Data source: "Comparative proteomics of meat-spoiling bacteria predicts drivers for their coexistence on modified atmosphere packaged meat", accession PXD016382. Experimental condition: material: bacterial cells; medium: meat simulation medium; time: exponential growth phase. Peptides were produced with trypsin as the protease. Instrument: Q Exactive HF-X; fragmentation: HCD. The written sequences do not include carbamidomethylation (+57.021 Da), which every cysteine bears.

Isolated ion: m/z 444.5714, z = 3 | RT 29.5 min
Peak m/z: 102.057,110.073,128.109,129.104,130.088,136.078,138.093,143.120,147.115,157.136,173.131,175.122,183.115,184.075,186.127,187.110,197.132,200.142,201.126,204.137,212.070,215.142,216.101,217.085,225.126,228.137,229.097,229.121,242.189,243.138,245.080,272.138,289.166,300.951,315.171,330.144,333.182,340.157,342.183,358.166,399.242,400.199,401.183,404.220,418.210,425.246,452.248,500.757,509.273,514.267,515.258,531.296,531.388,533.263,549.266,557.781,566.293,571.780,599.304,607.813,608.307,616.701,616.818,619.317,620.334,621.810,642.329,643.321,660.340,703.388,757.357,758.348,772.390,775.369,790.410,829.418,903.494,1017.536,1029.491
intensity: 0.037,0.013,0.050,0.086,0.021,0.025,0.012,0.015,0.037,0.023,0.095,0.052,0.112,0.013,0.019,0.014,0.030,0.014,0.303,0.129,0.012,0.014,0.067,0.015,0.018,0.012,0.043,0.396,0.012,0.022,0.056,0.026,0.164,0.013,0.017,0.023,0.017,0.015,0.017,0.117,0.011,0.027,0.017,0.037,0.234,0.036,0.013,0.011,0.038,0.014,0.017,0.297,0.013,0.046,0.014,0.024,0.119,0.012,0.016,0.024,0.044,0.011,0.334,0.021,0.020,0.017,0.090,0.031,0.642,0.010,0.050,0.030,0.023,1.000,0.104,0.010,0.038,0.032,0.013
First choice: VTNNLEKEAEGK
Confidence in the match: secure, 99%
Modified residues: none
Elemental formula: C55H94N16O22
Precursor mass error: +14.6 ppm
Explained intensity: 32%
Protein's organism: Carnobacterium maltaromaticum
Residues whose order the peaks leave open: E6-K7
Peak labels: [(147.115, "y1 +K"), (204.137, "y2 +G"), (333.182, "y3 +E"), (404.220, "y4 +A"), (533.263, "y5 +E"), (790.410, "y7 +EK"), (903.494, "y8 +L"), (452.248, "y8++"), (1017.536, "y9 +N"), (509.273, "y9++"), (566.293, "y10++ +N"), (616.818, "y11++ +T"), (201.126, "b2 +VT"), (315.171, "b3 +N"), (129.104, "y1-H2O"), (130.088, "y1-NH3"), (186.127, "y2-H2O"), (187.110, "y2-NH3"), (515.258, "y5-H2O"), (772.390, "y7-H2O"), (500.757, "y9-NH3++"), (557.781, "y10-NH3++"), (607.813, "y11-H2O++"), (608.307, "y11-NH3++"), (183.115, "b2-H2O"), (173.131, "a2"), (330.144, "TNN internal"), (342.183, "NNL internal"), (102.057, "immonium E")]
Looks chimeric with: IDELENR, 2+, precursor 444.73. Ions: y1 175.122, b2 229.121, y2 289.166, b3 358.166, y3 418.210, y4 531.296, y5 660.340, y6 775.369